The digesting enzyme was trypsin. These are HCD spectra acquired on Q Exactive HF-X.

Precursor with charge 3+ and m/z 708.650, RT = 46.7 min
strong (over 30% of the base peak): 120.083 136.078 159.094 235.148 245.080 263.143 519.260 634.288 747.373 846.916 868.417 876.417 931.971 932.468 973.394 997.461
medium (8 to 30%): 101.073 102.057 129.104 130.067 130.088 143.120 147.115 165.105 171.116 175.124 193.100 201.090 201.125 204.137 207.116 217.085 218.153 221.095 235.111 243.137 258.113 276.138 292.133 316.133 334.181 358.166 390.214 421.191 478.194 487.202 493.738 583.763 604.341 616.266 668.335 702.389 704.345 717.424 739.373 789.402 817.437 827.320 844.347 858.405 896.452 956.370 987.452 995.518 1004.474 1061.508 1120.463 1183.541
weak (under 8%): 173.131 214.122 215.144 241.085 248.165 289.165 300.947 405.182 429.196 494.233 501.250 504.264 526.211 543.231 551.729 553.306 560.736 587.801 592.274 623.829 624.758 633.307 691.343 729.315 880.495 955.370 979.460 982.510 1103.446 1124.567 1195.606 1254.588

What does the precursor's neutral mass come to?
The m/z less the proton mass (1.00728), all multiplied by 3, is 2122.928 Da.

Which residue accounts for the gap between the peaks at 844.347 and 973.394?
A gap of 129.047 fits glutamate (E), residue mass 129.043.

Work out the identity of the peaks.
y(1) +R 175.124, y(2) +N 289.165, y(3) +T 390.214, y(4) +E 519.260, y(5) +D 634.288, y(6) +L 747.373, y(7) +E 876.417, y(8) +Q 1004.474, b(2) +QY 292.133, b(3) +H 429.196, b(5) +NW 729.315, b(6) +D 844.347, b(7) +E 973.394, b(7)^2 487.202, b(8) +F 1120.463, b(8)^2 560.736, y(4)-H2O 501.250, y(7)-H2O 858.405, y(8)-NH3 987.452, y(8)-H2O^2 493.738, y(8)-NH3^2 494.233, b(4)-NH3 526.211, b(6)-NH3 827.320, b(7)-NH3 956.370, b(7)-H2O^2 478.194, b(8)-NH3 1103.446, b(8)-H2O^2 551.729, a(1) 101.073, internal EL-CO 215.144, internal DE-CO 217.085, internal EL 243.137, internal DE 245.080, internal QE 258.113, internal FQ 276.138, internal ELD 358.166, internal EFQ 405.182, imm E 102.057, imm F 120.083, imm Y 136.078, imm W 159.094

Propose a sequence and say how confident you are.
QYHNWDEFQELDETNR (near certain, 99%)
Likely co-fragmented peptide: GYAEDYLGEAVTK, 2+, precursor 708.35. Ions: y(1) 147.115, b(2) 221.095, y(2) 248.165, y(6) 604.341, y(7) 717.424, y(9) 995.518, y(10) 1124.567, y(11) 1195.606